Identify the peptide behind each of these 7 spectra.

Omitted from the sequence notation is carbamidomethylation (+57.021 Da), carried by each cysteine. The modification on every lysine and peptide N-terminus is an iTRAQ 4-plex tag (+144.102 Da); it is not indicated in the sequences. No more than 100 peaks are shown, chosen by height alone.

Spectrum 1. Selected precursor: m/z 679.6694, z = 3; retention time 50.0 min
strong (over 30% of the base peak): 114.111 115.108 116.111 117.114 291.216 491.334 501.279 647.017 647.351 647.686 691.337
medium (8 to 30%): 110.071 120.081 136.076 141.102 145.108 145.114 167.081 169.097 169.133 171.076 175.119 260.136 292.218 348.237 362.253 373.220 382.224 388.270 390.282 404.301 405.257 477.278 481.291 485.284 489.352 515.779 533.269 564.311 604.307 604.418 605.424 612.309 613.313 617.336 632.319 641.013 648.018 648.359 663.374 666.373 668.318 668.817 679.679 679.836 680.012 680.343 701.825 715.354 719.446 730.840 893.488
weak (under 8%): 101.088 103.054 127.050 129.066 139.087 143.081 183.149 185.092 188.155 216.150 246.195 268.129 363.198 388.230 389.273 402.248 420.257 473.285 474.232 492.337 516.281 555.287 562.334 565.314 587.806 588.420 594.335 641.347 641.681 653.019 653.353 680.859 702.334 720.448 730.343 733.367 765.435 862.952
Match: DIQMTQSPSTLSASVGDR - secure
Elemental formula: C80[13C]3H141N24[15N]O32S; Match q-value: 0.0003
Ion assignments:
114.111 → reporter ion
115.108 → reporter ion
116.111 → reporter ion
117.114 → reporter ion
145.108 → intact tag
175.119 → y1
260.136 → b1
373.220 → b2
473.285 → a3
501.279 → b3
533.269 → y5
604.307 → y6
632.319 → b4
691.337 → y7
715.354 → b5-H2O
733.367 → b5

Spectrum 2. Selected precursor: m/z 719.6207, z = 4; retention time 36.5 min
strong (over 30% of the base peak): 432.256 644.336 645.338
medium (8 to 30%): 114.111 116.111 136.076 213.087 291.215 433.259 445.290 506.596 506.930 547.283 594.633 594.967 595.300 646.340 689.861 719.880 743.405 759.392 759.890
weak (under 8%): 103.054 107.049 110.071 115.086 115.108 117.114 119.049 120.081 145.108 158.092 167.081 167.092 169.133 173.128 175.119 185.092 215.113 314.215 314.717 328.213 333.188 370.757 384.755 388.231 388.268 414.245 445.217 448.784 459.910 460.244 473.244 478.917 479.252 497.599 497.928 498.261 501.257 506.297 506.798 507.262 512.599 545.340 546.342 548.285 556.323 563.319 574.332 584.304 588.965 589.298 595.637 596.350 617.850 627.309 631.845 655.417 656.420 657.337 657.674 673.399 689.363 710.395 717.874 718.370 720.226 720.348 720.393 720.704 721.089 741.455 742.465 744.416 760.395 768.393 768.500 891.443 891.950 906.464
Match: KTHIQDNHDGTYTVAYVPDVTGR - secure
Elemental formula: C120[13C]6H195N35[15N]2O40; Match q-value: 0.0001; Species: Homo sapiens
Ion assignments:
110.071 → imm(H)
114.111 → reporter ion
115.108 → reporter ion
116.111 → reporter ion
117.114 → reporter ion
136.076 → imm(Y)
145.108 → intact tag
158.092 → y1-NH3
175.119 → y1
185.092 → int. PD-CO
213.087 → int. PD
215.113 → y2-NH3
328.213 → b3++
333.188 → y3
384.755 → b4++
414.245 → y4-H2O
432.256 → y4
433.259 → y4 isotope
445.217 → y8-NH3++
448.784 → b5++
459.910 → b9+++
460.244 → b9+++ isotope
478.917 → b10+++
479.252 → b10+++ isotope
506.297 → b6++
506.798 → b6++ isotope
512.599 → b11+++
547.283 → y5
548.285 → y5 isotope
563.319 → b7++
627.309 → y6-NH3
631.845 → b8++
644.336 → y6
645.338 → y6 isotope
646.340 → y6 2nd isotope
655.417 → b3
656.420 → b3 isotope
657.337 → b15+++
657.674 → b15+++ isotope
689.363 → b9++
689.861 → b9++ isotope
717.874 → b10++
718.370 → b10++ isotope
743.405 → y7
759.392 → b11-H2O++
759.890 → b11-NH3++
760.395 → b11-NH3++ isotope
768.393 → b11++
768.500 → b4
891.443 → b13-H2O++
891.950 → b13-NH3++
906.464 → y8

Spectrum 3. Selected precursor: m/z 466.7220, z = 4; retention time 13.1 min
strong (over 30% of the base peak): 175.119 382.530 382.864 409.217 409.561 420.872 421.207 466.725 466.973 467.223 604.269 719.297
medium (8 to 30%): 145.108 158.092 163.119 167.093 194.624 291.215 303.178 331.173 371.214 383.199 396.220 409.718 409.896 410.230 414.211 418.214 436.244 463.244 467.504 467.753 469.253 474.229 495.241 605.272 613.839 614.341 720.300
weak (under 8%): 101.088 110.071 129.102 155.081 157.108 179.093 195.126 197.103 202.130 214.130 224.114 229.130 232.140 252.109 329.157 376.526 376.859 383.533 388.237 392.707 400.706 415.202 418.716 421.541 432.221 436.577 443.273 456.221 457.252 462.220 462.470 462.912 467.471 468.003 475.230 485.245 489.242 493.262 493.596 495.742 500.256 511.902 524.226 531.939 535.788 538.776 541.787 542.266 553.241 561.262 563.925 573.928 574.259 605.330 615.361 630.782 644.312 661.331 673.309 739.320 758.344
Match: GETGDDGRDGVGSEGRR - secure
Elemental formula: C68[13C]3H118N27[15N]O31; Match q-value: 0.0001; Species: Homo sapiens
Ion assignments:
145.108 → intact tag
157.108 → y1-H2O
158.092 → y1-NH3
175.119 → y1
194.624 → y3++
195.126 → y3++ isotope
202.130 → b1
214.130 → int. GR
303.178 → a2
329.157 → int. DGR
331.173 → b2
371.214 → y3-NH3
382.530 → y11+++
382.864 → y11+++ isotope
383.199 → y11+++ 2nd isotope
383.533 → y11+++ 3rd isotope
388.237 → y3
400.706 → y8-NH3++
409.217 → y8++
409.718 → y8++ isotope
414.211 → b3-H2O
420.872 → y12+++
421.207 → y12+++ isotope
421.541 → y12+++ 2nd isotope
432.221 → b3
462.220 → p-H2O++++
462.470 → p-H2O++++ isotope
466.725 → p++++
466.973 → p++++ isotope
467.223 → p++++ 2nd isotope
467.471 → p++++ 3rd isotope
489.242 → b4
500.256 → y4-NH3
511.902 → y15+++
524.226 → b9++
563.925 → b16+++
604.269 → b5
605.272 → b5 isotope
630.782 → b12++
644.312 → y6-NH3
661.331 → y6
719.297 → b6
720.300 → b6 isotope
758.344 → y15-H2O++

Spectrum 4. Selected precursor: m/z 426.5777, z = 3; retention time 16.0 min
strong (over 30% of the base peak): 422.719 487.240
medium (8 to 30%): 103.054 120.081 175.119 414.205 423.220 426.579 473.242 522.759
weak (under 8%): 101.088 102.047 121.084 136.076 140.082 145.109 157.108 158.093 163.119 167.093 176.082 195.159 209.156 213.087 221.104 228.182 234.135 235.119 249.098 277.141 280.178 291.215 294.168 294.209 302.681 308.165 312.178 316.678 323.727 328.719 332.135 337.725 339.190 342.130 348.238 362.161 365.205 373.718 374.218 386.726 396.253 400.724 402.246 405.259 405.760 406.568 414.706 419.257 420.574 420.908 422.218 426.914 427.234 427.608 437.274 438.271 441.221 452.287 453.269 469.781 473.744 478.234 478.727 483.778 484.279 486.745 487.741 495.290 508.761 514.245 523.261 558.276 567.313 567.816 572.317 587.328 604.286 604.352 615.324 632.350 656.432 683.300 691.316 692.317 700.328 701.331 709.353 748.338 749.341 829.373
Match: KLGSYEHR - probable
Elemental formula: C51[13C]6H92N16[15N]2O15; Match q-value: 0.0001
Ion assignments:
136.076 → imm(Y)
145.109 → intact tag
157.108 → y1-H2O
158.093 → y1-NH3
175.119 → y1
209.156 → b1++
294.168 → y2-H2O
294.209 → b3++
312.178 → y2
328.719 → b4-H2O++
337.725 → b4++
419.257 → b5++
420.574 → p-H2O+++
420.908 → p-H2O+++ isotope
426.579 → p+++
426.914 → p+++ isotope
441.221 → y3
483.778 → b6++
484.279 → b6++ isotope
604.286 → y4
656.432 → b4-H2O
691.316 → y5
692.317 → y5 isotope
748.338 → y6
749.341 → y6 isotope

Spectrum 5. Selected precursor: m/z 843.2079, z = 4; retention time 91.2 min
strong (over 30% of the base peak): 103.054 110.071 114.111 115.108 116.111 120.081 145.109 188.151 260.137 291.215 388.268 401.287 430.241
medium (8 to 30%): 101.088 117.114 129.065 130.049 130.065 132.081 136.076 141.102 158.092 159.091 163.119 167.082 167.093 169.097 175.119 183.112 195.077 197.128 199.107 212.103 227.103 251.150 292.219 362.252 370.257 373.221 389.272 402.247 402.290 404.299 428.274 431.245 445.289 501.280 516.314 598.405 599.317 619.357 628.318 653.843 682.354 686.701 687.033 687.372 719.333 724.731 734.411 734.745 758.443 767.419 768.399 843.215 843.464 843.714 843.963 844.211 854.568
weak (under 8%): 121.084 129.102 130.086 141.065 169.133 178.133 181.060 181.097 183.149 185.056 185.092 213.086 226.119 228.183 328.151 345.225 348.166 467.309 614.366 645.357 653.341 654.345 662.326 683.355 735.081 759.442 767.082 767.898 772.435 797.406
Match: DLPETLNELHLDHNKIQAIELEDLLR - secure
Elemental formula: C143[13C]6H245N39[15N]2O47; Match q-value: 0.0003; Species: Homo sapiens
Ion assignments:
110.071 → imm(H)
114.111 → reporter ion
115.108 → reporter ion
116.111 → reporter ion
117.114 → reporter ion
145.109 → intact tag
158.092 → y1-NH3
175.119 → y1
260.137 → b1
328.151 → int. PET
345.225 → a2
373.221 → b2
401.287 → y3
402.290 → y3 isotope
516.314 → y4
599.317 → b4
645.357 → y5
653.843 → b10++
654.345 → b10++ isotope
682.354 → b5-H2O
683.355 → b5-H2O isotope
686.701 → b15+++
687.033 → b15+++ isotope
687.372 → b15+++ 2nd isotope
734.411 → y17+++
734.745 → y17+++ isotope
735.081 → y17+++ 2nd isotope
758.443 → y6
759.442 → y6 isotope
767.082 → b17+++
767.419 → b17+++ isotope
767.898 → b12++
768.399 → b12++ isotope
843.215 → p++++
843.464 → p++++ isotope
843.714 → p++++ 2nd isotope
843.963 → p++++ 3rd isotope

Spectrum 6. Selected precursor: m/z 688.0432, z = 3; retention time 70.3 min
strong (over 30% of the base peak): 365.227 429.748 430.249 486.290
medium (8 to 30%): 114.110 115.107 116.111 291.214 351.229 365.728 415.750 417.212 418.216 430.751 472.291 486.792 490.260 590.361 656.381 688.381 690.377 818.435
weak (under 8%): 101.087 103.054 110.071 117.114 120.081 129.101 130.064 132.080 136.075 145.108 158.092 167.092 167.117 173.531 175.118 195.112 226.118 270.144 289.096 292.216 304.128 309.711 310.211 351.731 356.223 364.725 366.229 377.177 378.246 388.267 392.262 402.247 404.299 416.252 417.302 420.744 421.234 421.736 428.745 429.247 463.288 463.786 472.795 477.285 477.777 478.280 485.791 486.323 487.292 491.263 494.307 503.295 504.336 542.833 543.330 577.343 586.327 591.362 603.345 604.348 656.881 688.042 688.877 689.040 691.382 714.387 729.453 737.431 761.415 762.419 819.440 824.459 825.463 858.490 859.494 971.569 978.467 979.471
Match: KSPQELLCGASLISDR - secure
Elemental formula: C82[13C]6H152N24[15N]2O28S; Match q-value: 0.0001
Ion assignments:
114.110 → reporter ion
115.107 → reporter ion
116.111 → reporter ion
117.114 → reporter ion
145.108 → intact tag
158.092 → y1-NH3
175.118 → y1
226.118 → int. PQ
289.096 → int. CGA
356.223 → b4-H2O++
365.227 → b4++
365.728 → b4++ isotope
366.229 → b4++ 2nd isotope
377.177 → y3
417.302 → b1
420.744 → b5-H2O++
421.234 → b5-NH3++
421.736 → b5-NH3++ isotope
429.748 → b5++
430.249 → b5++ isotope
430.751 → b5++ 2nd isotope
477.285 → b6-H2O++
477.777 → b6-NH3++
478.280 → b6-NH3++ isotope
486.290 → b6++
486.323 → b2-H2O
486.792 → b6++ isotope
487.292 → b6++ 2nd isotope
490.260 → y4
491.263 → y4 isotope
504.336 → b2
542.833 → b7++
543.330 → b7++ isotope
603.345 → y5
604.348 → y5 isotope
688.042 → p+++
690.377 → y6
691.382 → y6 isotope
729.453 → b4
761.415 → y7
762.419 → y7 isotope
818.435 → y8
819.440 → y8 isotope
858.490 → b5
859.494 → b5 isotope
971.569 → b6
978.467 → y9
979.471 → y9 isotope

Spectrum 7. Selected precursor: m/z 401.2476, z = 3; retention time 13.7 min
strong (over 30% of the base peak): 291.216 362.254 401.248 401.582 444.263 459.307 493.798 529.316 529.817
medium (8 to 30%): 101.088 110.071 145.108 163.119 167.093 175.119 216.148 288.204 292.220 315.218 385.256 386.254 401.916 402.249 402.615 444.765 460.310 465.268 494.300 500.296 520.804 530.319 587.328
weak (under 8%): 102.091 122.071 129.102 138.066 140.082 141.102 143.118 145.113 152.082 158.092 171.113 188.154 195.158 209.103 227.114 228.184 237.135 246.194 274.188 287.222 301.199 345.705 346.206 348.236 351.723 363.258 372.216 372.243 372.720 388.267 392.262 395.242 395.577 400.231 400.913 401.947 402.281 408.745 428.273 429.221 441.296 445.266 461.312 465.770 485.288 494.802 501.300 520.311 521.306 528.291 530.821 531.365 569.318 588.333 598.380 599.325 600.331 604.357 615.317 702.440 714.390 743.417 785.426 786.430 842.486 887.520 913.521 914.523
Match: AVANSRPAK - secure
Elemental formula: C46[13C]6H92N16[15N]2O14; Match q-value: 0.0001; Species: Homo sapiens
Ion assignments:
143.118 → int. VA-CO
145.108 → intact tag
171.113 → int. VA
188.154 → a1
216.148 → b1
274.188 → y1-NH3
287.222 → a2
291.216 → y1
292.220 → y1 isotope
315.218 → b2
351.723 → y5++
362.254 → y2
363.258 → y2 isotope
372.216 → b6++
372.720 → b6++ isotope
386.254 → b3
395.242 → p-H2O+++
395.577 → p-H2O+++ isotope
401.248 → p+++
401.582 → p+++ isotope
401.916 → p+++ 2nd isotope
402.249 → p+++ 3rd isotope
408.745 → y6++
429.221 → int. ANSR
441.296 → y3-H2O
444.263 → y7++
444.765 → y7++ isotope
445.266 → y7++ 2nd isotope
459.307 → y3
460.310 → y3 isotope
461.312 → y3 2nd isotope
485.288 → y8-NH3++
493.798 → y8++
494.300 → y8++ isotope
494.802 → y8++ 2nd isotope
500.296 → b4
501.300 → b4 isotope
569.318 → b5-H2O
587.328 → b5
588.333 → b5 isotope
598.380 → y4-NH3
702.440 → y5
887.520 → y7

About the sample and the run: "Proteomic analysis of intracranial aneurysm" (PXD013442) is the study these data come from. The sample derives from Homo sapiens. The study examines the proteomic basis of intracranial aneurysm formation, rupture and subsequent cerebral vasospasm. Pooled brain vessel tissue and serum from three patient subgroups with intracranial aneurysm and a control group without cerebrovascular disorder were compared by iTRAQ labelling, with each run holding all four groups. Pooled tissue disrupted in liquid nitrogen, lysed in 0.5% SDS/100 mM TEAB, BCA assay; serum pooled and depleted with MARS-14 column; iTRAQ labelling; LC-MS/MS on LTQ Orbitrap. Recorded for this sample: material: brain vessel tissue; groups in itraq mix: control and three intracranial aneurysm subgroups (pooled). The digest was prepared with trypsin. Acquisition: HCD on LTQ Orbitrap.